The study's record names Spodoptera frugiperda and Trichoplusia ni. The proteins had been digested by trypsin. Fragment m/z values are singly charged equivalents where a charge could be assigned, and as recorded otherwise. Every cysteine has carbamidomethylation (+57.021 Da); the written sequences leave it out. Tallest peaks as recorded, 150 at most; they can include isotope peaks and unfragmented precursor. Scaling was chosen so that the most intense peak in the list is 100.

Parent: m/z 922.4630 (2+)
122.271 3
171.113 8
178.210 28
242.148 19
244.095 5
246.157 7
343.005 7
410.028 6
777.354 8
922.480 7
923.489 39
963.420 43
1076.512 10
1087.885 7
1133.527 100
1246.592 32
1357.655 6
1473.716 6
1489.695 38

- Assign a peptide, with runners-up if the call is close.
  VAALNELGLGEWSEEAR
Confidence: confident
Other possibilities: n/a

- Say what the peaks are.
  171.113: b2
242.148: b3
244.095: int(NE)
246.157: y2
777.354: y6
963.420: y8
1076.512: y9
1133.527: y10
1246.592: y11
1357.655: y12-H2O
1489.695: y13

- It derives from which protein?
  SFRICE_021841 (SFRICE_021841, A0A2H1W0Y8, Spodoptera frugiperda), residues 943 to 959 (other genes whose proteins hold it: 2).